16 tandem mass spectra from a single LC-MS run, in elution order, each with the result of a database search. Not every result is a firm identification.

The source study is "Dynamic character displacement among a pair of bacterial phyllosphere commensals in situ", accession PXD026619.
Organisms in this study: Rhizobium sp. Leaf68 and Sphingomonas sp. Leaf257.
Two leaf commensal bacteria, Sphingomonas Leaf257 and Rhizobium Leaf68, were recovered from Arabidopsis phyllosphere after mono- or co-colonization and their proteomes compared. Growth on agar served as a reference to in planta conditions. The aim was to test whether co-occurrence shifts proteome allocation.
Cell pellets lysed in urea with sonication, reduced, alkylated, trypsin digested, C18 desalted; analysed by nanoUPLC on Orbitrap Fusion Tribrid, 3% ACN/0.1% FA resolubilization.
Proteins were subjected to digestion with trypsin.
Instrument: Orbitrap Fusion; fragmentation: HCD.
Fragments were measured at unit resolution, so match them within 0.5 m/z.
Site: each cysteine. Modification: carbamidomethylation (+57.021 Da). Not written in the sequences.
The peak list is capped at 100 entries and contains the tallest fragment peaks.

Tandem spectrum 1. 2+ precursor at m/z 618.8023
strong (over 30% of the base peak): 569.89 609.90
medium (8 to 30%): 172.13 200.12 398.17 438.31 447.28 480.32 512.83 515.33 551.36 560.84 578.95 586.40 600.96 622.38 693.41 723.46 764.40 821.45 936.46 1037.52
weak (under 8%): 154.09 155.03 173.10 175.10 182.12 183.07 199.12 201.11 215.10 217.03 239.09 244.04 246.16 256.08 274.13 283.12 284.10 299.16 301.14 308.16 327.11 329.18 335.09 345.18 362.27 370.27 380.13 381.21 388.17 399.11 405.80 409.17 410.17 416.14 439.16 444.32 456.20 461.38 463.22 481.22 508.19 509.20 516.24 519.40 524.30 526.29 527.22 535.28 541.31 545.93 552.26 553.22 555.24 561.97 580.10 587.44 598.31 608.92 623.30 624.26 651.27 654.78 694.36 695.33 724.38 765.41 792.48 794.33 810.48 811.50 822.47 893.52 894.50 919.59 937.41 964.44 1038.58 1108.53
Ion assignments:
* 609.90 = parent-18^2
* 693.41 = y7
* 821.45 = y9
* 622.38 = y6
* 936.46 = y10
* 398.17 = b4-18
* 551.36 = y5
* 1037.52 = y11
* 200.12 = b2
* 764.40 = y8
* 172.13 = a2
* 480.32 = y4
* 175.10 = y1
* 810.48 = b10-18
* 182.12 = b2-18
* 246.16 = y2
* 822.47 = y9 13C
* 1038.58 = y11 13C
* 456.20 = b5-17
* 283.12 = b3-18
* 409.17 = y3
* 527.22 = b6-17
* 694.36 = y7 13C
* 623.30 = y6 13C
* 416.14 = b4
* 937.41 = y10 13C
* 598.31 = b7-17
* 552.26 = y5 13C
* 519.40 = y11^2
* 765.41 = y8 13C
* 481.22 = y4 13C
* 301.14 = b3
* 811.50 = b10-18 13C
Candidate: QATN(+0.98)GAAAAAYAR
ID confidence: 0.99
Lower-ranked matches: none close
Calculated mass: 1235.5895 Da
Bond coverage: 11 of 12

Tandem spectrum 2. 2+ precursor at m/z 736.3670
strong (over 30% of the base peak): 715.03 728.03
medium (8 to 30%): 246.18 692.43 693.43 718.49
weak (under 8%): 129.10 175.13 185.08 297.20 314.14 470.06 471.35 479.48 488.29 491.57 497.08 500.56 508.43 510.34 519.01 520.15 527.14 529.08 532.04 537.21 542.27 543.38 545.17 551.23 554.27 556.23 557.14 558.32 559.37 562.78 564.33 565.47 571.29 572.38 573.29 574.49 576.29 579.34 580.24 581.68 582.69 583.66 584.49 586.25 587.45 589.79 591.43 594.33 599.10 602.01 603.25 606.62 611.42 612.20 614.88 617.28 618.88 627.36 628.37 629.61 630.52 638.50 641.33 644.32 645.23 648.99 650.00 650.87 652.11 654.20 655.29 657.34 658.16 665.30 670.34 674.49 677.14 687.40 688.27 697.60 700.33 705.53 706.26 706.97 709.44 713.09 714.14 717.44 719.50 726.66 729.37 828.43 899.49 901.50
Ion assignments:
* 246.18 = y2
* 573.29 = y5
* 901.50 = y9
* 175.13 = y1
* 899.49 = b8
* 571.29 = b4
* 644.32 = y6
* 554.27 = b4-17
* 314.14 = b2
* 628.37 = b5
* 828.43 = b7
* 645.23 = y6 13C
Candidate: (+43.01)-NRQEGSLAPTEAR
ID confidence: 0.85
Lower-ranked matches: other - 0.15
Calculated mass: 1470.7175 Da
Bond coverage: 7 of 12

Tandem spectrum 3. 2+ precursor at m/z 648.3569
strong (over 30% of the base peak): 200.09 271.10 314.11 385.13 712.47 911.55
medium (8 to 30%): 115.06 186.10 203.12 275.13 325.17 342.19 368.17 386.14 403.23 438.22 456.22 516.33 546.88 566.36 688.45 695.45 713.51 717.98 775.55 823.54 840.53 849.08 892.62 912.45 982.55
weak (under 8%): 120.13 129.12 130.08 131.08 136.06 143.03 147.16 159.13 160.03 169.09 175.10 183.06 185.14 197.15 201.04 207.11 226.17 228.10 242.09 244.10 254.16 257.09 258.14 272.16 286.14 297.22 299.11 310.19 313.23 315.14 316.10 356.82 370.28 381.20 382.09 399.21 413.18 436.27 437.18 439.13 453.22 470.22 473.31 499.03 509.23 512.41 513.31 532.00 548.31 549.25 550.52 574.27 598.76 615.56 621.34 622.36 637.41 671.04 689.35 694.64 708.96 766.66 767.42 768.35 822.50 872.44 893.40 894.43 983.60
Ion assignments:
* 712.47 = y6
* 385.13 = b4
* 314.11 = b3
* 911.55 = y8
* 516.33 = y4
* 456.22 = b5
* 823.54 = y7-17
* 186.10 = b2
* 713.51 = y6 13C
* 982.55 = y9
* 386.14 = b4 13C
* 115.06 = b1
* 368.17 = b4-17
* 438.22 = b5-18
* 912.45 = y8 13C
* 840.53 = y7
* 275.13 = y2
* 403.23 = y3
* 695.45 = y6-17
* 566.36 = b6-18
* 258.14 = y2-17
* 129.12 = y1-18
* 297.22 = b3-17
* 983.60 = y9 13C
* 147.16 = y1
* 286.14 = a3
Candidate: (+43.01)-AAQAAQPVLQQK
ID confidence: 0.90
Lower-ranked matches: none close
Calculated mass: 1294.6993 Da
Bond coverage: 10 of 11

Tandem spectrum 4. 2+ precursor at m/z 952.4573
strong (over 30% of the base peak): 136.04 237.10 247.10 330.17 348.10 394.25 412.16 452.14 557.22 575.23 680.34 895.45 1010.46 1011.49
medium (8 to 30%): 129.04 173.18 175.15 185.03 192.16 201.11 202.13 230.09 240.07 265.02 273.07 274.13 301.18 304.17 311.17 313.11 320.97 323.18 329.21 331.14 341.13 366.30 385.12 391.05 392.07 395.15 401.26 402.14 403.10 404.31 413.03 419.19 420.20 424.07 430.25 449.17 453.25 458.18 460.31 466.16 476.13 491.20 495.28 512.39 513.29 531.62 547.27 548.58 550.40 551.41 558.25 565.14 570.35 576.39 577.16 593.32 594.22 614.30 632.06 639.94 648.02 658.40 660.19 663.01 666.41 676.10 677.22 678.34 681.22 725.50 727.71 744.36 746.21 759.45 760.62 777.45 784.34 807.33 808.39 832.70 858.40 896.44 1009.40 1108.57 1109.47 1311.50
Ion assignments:
* 452.14 = y4
* 1010.46 = y9
* 348.10 = b3-18
* 895.45 = y8
* 575.23 = b6-18
* 247.10 = b2-18
* 237.10 = a2
* 680.34 = y6
* 1011.49 = y9 13C
* 551.41 = y5
* 419.19 = b4-18
* 366.30 = b3
* 1009.40 = b10
* 265.02 = b2
* 896.44 = y8 13C
* 1311.50 = y12
* 777.45 = b8-18
* 175.15 = y1
* 1109.47 = y10
* 808.39 = y7
* 666.41 = a7
* 593.32 = b6
* 681.22 = y6 13C
* 476.13 = b5-18
* 466.16 = a5
* 453.25 = y4 13C
* 576.39 = b6-18 13C
Candidate: YTTAGVTTVN(+0.98)SQEVGGYR
ID confidence: 0.95
Lower-ranked matches: none close
Calculated mass: 1902.8959 Da
Bond coverage: 11 of 17

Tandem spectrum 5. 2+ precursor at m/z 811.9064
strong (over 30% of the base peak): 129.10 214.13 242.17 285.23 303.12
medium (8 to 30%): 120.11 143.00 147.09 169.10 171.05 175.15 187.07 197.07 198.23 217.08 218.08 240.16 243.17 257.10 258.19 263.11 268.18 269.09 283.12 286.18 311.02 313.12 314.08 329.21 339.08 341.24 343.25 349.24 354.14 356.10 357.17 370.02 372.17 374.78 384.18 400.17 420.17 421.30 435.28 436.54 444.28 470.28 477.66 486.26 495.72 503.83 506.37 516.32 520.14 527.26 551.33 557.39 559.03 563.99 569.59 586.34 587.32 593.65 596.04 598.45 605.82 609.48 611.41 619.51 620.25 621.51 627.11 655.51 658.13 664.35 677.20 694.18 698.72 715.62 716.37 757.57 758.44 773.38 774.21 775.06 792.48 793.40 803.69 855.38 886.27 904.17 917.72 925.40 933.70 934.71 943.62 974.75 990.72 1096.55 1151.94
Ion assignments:
* 214.13 = b3
* 285.23 = b4
* 129.10 = y1-18
* 143.00 = b2
* 384.18 = b5
* 257.10 = a4
* 420.17 = y4
* 218.08 = y2
* 147.09 = y1
* 664.35 = y6
* 551.33 = y5
* 349.24 = y3
* 792.48 = y8
Candidate: AAAAVSSGNTGALMAMAK via the M+1 peak
ID confidence: 0.99
Lower-ranked matches: none close
Calculated mass: 1620.7964 Da
Bond coverage: 11 of 17

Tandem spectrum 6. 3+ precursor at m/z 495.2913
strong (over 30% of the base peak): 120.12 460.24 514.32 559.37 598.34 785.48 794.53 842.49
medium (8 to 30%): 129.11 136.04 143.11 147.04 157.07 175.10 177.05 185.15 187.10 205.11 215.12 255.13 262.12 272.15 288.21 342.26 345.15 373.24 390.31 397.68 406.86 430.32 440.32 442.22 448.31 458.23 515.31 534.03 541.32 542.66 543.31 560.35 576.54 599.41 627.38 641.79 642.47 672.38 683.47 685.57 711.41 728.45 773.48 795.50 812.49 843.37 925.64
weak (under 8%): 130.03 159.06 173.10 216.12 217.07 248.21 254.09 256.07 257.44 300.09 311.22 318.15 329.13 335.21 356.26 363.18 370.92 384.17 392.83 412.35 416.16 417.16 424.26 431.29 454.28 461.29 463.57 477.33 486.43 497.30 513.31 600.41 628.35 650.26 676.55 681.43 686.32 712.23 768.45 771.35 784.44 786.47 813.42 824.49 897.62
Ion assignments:
* 559.37 = y5
* 460.24 = y4
* 598.34 = b6
* 187.10 = y3^2
* 812.49 = b8
* 711.41 = b7
* 672.38 = y6
* 406.86 = b8^2
* 175.10 = y1
* 773.48 = y7
* 541.32 = b5
* 255.13 = y2-17
* 560.35 = y5 13C
* 373.24 = y3
* 442.22 = y4-18
* 925.64 = b9
* 272.15 = y2
* 157.07 = y1-18
* 599.41 = b6 13C
* 461.29 = y4 13C
* 813.42 = b8 13C
* 712.23 = b7 13C
Candidate: VRN(+0.98)GLGITIVSTPR
ID confidence: 0.90
Lower-ranked matches: none close
Calculated mass: 1482.8518 Da
Bond coverage: 9 of 13

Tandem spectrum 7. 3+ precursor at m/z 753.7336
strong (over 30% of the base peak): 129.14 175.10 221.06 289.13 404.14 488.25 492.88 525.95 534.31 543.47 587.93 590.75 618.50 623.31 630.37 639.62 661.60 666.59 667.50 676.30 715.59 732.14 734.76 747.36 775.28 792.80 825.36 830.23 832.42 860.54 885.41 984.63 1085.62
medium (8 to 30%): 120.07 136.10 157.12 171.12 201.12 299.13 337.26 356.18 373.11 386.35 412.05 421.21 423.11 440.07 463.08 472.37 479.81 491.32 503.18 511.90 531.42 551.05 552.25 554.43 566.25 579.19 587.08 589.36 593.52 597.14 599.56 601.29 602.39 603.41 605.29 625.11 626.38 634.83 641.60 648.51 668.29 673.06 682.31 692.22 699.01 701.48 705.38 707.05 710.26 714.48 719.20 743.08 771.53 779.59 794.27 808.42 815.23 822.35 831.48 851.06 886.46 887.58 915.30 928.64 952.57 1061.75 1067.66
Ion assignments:
* 832.42 = y9
* 404.14 = y4
* 492.88 = b9^2
* 543.47 = b10^2
* 885.41 = b8
* 1085.62 = b10
* 289.13 = y3
* 129.14 = a1
* 175.10 = y1
* 587.93 = y12^2
* 984.63 = b9
* 775.28 = y8
* 830.23 = y17^2
* 886.46 = b8 13C
* 771.53 = b7 or b15^2
* 386.35 = b7^2
* 928.64 = b18^2
* 601.29 = b5
* 531.42 = y11^2
* 743.08 = b14^2
* 714.48 = b6 or b13^2
* 503.18 = y5
* 157.12 = y1-18
Candidate: RVITMLGNVTLTQGGNTVN(+0.98)GGR
ID confidence: 0.98
Lower-ranked matches: none close
Calculated mass: 2258.1801 Da
Bond coverage: 12 of 21

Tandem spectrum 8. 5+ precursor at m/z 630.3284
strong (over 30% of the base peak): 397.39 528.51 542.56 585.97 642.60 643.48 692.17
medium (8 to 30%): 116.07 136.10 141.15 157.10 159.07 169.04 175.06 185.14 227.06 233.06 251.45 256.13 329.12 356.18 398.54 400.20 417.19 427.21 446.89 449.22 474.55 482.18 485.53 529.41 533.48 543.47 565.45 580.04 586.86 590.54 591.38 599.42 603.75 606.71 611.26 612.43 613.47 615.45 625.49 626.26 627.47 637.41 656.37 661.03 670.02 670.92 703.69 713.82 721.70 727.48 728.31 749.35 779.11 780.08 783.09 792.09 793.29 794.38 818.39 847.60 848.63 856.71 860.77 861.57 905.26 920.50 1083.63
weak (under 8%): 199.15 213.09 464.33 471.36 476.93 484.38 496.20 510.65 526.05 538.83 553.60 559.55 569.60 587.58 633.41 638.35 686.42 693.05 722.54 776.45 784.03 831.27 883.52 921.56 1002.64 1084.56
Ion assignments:
* 642.60 = y11^2
* 528.51 = y14^3 or y9^2
* 585.97 = y10^2
* 397.39 = y7^2
* 692.17 = y12^2 or b20-18^3
* 542.56 = b10^2
* 356.18 = b6^2
* 793.29 = y7
* 670.02 = b13^2
* 157.10 = y1-18
* 856.71 = y15^2
* 847.60 = b16^2 or y15-18^2
* 329.12 = y3
* 783.09 = b15^2 or y14-18^2
* 136.10 = immonium Y
* 792.09 = y14^2
* 905.26 = y16^2
* 1083.63 = b10
* 175.06 = y1
* 776.45 = y7-17
Candidate: M(+15.99)KHLGQTSALPASPEEAVLDYVPNPRPGR via the M+1 peak
ID confidence: 0.98
Lower-ranked matches: none close
Calculated mass: 3145.5979 Da
Bond coverage: 10 of 28

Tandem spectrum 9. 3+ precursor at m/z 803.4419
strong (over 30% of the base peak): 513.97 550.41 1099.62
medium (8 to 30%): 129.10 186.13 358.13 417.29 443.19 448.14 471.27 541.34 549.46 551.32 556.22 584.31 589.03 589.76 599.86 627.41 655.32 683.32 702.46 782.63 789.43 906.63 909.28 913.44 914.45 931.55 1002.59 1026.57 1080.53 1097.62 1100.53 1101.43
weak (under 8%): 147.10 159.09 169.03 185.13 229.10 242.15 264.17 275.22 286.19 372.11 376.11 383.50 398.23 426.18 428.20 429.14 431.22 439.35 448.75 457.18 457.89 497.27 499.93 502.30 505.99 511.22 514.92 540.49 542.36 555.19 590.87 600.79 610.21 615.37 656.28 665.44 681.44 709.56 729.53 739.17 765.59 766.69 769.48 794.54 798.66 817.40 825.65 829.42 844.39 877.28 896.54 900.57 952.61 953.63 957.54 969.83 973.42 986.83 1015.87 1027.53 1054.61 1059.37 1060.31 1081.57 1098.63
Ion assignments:
* 550.41 = y11^2
* 1099.62 = y11
* 513.97 = b10^2
* 549.46 = b11^2
* 913.44 = b9 or y9-18
* 1100.53 = y11 13C
* 1097.62 = b11
* 599.86 = y12^2
* 471.27 = b4
* 129.10 = y1-18
* 1026.57 = b10
* 931.55 = y9
* 358.13 = b3
* 584.31 = b5
* 1002.59 = y10
* 1080.53 = b11-17
* 655.32 = b6 or b13^2
* 702.46 = y7
* 627.41 = a6
* 417.29 = y4
* 1098.63 = b11 13C
* 229.10 = b2
* 817.40 = y8
* 275.22 = y2
* 147.10 = y1
* 769.48 = b7
* 1027.53 = b10 13C
Candidate: (+43.01)-GKEILANSGLAIVPANDLGDAAKK
ID confidence: 0.75
Lower-ranked matches: other - 0.25

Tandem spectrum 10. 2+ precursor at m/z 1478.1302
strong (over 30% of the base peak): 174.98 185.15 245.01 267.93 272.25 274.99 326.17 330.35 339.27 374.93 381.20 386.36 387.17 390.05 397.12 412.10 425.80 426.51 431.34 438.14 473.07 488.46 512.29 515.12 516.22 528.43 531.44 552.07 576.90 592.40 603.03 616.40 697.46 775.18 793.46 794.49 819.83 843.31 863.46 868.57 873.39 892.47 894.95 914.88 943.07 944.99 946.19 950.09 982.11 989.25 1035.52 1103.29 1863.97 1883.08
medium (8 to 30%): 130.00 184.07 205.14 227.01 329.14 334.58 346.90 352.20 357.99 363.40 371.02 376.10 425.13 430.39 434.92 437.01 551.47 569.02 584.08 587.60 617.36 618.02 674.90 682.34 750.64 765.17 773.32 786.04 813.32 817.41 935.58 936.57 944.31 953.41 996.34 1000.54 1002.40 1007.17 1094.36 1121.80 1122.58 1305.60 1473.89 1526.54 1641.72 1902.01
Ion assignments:
* 616.40 = y5
* 386.36 = y3
* 272.25 = y2
* 515.12 = y4
* 863.46 = b8-17
* 174.98 = y1
* 892.47 = y7
* 245.01 = a3
* 1641.72 = y14
* 1122.58 = y9
* 617.36 = y5 13C
* 1526.54 = y13
Candidate: GNTSFEDESSTTGDFSGLDDLYTENPR via the M+1 peak
ID confidence: 0.90
Lower-ranked matches: none close
Calculated mass: 2953.2373 Da
Bond coverage: 9 of 26

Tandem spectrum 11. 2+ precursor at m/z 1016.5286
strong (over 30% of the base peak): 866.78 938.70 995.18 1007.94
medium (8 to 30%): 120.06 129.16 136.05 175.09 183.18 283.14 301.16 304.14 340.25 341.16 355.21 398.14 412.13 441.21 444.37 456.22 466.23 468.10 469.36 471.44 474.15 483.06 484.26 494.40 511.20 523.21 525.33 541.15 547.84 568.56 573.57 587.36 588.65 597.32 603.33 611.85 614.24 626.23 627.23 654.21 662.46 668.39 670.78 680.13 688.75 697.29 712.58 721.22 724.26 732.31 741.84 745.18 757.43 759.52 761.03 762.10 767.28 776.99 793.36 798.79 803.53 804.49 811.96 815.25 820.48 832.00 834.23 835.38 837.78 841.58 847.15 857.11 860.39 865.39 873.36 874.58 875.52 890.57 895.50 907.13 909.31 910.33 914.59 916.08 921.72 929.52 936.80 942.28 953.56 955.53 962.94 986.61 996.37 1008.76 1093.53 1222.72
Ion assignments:
* 1007.94 = parent-18^2
* 938.70 = y18^2
* 866.78 = y16^2
* 175.09 = y1
* 874.58 = y8
* 697.29 = b7
* 803.53 = y7
* 283.14 = b3-18
* 511.20 = b5
* 129.16 = a1
* 587.36 = y5
* 1222.72 = y11
* 474.15 = y4
* 398.14 = b4
* 304.14 = y2
* 804.49 = y7 13C
* 301.16 = b3
Candidate: (+43.01)-LSGPIEGLPNHASELAVER
ID confidence: 0.85
Lower-ranked matches: other - 0.15
Calculated mass: 2031.0385 Da
Bond coverage: 12 of 18

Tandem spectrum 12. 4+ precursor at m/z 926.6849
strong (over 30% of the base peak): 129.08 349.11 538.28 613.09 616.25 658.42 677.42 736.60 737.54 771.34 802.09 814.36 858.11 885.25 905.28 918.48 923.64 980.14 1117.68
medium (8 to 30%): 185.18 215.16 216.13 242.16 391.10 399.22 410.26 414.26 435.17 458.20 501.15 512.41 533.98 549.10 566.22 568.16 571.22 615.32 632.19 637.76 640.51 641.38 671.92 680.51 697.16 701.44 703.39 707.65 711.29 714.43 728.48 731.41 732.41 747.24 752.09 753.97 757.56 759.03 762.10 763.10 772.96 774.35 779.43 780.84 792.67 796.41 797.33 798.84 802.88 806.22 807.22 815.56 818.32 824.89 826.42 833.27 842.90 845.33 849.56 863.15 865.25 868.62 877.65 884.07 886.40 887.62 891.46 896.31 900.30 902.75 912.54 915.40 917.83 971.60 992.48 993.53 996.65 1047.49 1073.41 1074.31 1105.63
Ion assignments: no ion series assigned
Candidate: none found

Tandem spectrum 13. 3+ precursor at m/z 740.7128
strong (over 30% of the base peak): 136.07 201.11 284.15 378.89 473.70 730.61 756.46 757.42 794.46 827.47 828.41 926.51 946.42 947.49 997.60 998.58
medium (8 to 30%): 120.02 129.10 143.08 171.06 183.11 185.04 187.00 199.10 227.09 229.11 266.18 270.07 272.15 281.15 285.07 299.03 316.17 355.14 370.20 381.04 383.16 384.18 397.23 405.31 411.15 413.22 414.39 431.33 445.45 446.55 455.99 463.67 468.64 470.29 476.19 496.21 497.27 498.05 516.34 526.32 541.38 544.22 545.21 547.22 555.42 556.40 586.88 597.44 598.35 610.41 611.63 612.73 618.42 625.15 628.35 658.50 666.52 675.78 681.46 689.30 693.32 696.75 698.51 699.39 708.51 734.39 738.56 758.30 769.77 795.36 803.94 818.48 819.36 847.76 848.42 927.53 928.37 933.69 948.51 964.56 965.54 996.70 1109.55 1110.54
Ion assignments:
* 136.07 = immonium Y
* 756.46 = y6
* 378.89 = y6^2
* 997.60 = y9
* 946.42 = b9
* 827.47 = y7
* 757.42 = y6 13C
* 284.15 = y2
* 926.51 = y8
* 947.49 = b9 13C
* 473.70 = b9^2
* 129.10 = y1-18
* 1109.55 = b10
* 555.42 = b10^2
* 927.53 = y8 13C
* 445.45 = b8^2
* 818.48 = b7
* 1110.54 = b10 13C
* 120.02 = immonium F
* 431.33 = y3
* 526.32 = y4-18
* 618.42 = b5
* 689.30 = b6
* 266.18 = y2-18
* 413.22 = y3-18
* 272.15 = b2-17
Candidate: KCDTLAEAGYLAVAPDLFHK via the M+1 peak
ID confidence: 0.99
Lower-ranked matches: none close
Calculated mass: 2218.1092 Da
Bond coverage: 12 of 19

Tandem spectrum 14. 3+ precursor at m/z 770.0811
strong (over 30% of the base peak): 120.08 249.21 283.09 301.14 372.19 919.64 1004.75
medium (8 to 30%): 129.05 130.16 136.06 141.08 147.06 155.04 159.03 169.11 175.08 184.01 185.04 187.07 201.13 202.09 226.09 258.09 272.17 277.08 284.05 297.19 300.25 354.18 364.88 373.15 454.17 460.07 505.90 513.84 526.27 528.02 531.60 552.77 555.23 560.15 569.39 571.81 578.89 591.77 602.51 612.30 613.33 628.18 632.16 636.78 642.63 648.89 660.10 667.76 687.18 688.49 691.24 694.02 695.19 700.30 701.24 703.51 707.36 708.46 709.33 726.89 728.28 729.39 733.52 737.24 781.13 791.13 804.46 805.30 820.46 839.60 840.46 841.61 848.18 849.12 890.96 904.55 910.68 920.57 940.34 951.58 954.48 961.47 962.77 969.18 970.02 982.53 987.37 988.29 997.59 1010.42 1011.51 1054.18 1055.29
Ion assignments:
* 919.64 = y17^2
* 1004.75 = y19^2
* 301.14 = b3
* 372.19 = b4
* 283.09 = b3-18
* 969.18 = y18^2
* 954.48 = b19^2
* 841.61 = y15^2
* 951.58 = y8
* 733.52 = y13^2
* 175.08 = y1
* 202.09 = b2
* 1054.18 = y20^2
* 700.30 = y6
* 791.13 = y14^2
* 890.96 = y16^2
* 373.15 = b4 13C
* 354.18 = b4-18
* 728.28 = b8
Candidate: (+43.01)-ASVAVGVTDDLTGKHNAVELLR
ID confidence: 0.85
Lower-ranked matches: other - 0.15
Calculated mass: 2307.2183 Da
Bond coverage: 12 of 21

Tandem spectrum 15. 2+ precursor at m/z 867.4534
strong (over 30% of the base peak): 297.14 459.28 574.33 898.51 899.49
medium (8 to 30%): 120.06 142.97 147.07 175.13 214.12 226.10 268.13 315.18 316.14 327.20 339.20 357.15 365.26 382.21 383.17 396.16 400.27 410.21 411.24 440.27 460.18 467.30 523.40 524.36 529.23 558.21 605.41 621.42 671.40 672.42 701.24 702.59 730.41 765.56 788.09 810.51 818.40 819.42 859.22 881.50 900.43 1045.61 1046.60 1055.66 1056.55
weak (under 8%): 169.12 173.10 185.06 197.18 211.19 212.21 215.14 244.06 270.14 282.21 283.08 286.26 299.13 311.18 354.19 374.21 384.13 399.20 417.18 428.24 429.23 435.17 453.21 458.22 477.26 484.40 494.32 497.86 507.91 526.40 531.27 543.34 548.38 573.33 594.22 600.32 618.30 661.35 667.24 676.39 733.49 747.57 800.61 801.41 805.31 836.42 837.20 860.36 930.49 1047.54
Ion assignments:
* 898.51 = y9
* 899.49 = y9 13C
* 459.28 = y4
* 574.33 = y5
* 297.14 = b4-18
* 1045.61 = y10
* 315.18 = b4
* 1046.60 = y10 13C
* 214.12 = b3
* 730.41 = y7
* 410.21 = b5-18
* 460.18 = y4 13C
* 175.13 = y1
* 671.40 = b8-18
* 120.06 = immonium F
* 881.50 = y9-17
* 142.97 = b2
* 400.27 = a5
* 524.36 = b7-18
* 818.40 = b9-18
* 523.40 = y10^2
* 467.30 = b6-18
* 270.14 = y2-18
* 801.41 = y8
* 661.35 = a8
* 836.42 = b9
* 428.24 = b5
Candidate: AAATLGGFFPAGVN(+0.98)GNLR
ID confidence: 0.95
Lower-ranked matches: none close
Calculated mass: 1732.8897 Da
Bond coverage: 11 of 17

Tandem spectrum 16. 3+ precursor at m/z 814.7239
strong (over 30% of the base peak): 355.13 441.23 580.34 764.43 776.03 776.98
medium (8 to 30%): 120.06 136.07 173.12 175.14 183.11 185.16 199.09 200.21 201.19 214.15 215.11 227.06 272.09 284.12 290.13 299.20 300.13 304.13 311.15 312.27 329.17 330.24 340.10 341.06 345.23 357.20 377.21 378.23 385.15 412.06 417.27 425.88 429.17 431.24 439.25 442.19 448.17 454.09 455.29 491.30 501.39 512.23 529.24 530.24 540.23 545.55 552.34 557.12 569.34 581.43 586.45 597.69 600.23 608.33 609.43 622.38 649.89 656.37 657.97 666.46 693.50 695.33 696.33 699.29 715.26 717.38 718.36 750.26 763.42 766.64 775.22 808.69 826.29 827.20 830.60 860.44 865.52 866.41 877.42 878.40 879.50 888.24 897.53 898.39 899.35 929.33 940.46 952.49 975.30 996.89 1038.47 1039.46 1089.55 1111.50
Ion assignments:
* 764.43 = y6
* 580.34 = y4
* 175.14 = y1
* 877.42 = b7
* 693.50 = y5
* 417.27 = y3
* 897.53 = y15^2
* 1111.50 = y9
* 304.13 = y2
* 120.06 = immonium F
* 865.52 = y7
* 136.07 = immonium Y
* 860.44 = b7-17
* 609.43 = b10^2
* 763.42 = b6
* 552.34 = b9^2
* 581.43 = y4 13C
* 439.25 = b7^2
Candidate: SRAWFDNPENIDMTALYLER via the M+1 peak
ID confidence: 0.98
Lower-ranked matches: none close
Calculated mass: 2440.1481 Da
Bond coverage: 13 of 19